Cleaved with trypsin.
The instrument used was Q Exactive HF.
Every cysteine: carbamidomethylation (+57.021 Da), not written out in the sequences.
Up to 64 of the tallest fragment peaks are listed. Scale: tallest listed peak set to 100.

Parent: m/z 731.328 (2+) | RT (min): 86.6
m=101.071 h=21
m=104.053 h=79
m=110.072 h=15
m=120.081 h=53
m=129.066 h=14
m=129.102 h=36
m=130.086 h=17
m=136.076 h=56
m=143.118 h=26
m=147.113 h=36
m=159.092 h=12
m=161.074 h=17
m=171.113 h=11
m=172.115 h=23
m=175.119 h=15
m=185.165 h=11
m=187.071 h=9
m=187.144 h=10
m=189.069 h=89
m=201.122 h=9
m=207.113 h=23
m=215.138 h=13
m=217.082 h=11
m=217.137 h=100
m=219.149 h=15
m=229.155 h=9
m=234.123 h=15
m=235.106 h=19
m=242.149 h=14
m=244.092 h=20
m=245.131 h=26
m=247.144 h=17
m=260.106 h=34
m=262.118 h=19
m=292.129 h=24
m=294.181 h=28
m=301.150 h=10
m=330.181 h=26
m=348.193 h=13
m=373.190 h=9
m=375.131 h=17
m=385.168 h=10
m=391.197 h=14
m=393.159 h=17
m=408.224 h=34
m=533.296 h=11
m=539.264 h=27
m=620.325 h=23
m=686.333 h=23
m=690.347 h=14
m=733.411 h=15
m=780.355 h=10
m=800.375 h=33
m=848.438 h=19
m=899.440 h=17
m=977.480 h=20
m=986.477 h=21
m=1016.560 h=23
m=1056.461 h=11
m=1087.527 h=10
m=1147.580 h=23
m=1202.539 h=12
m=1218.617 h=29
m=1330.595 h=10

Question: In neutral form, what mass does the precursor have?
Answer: The neutral mass is 1460.641 Da, from (m/z − 1.00728) × 2.

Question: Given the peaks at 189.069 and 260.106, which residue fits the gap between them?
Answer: Gap of 71.037 observed, consistent with residue mass 71.037 for alanine (A).

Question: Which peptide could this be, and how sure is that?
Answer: MGADTSVNFMNFK
Match confidence: 99%

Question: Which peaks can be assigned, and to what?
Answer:
| m/z | ion |
|---|---|
| 189.069 | b2 |
| 104.053 | Imm-M |
| 120.081 | Imm-F |
| 147.113 | y1 |
| 129.102 | y1-H2O |
| 260.106 | b3 |
| 408.224 | y3 |
| 800.375 | y6 |
| 294.181 | y2 |
| 539.264 | y4 |
| 686.333 | y5 |
| 986.477 | y8 |
| 244.092 | int. GAD |
| 375.131 | b4 |
| 899.440 | y7 |
| 393.159 | int. NFM |
| 130.086 | y1-NH3 |
| 161.074 | a2 |
| 391.197 | y3-NH3 |
| 1202.539 | y10 |
| 1087.527 | y9 |
| 301.150 | int. SVN |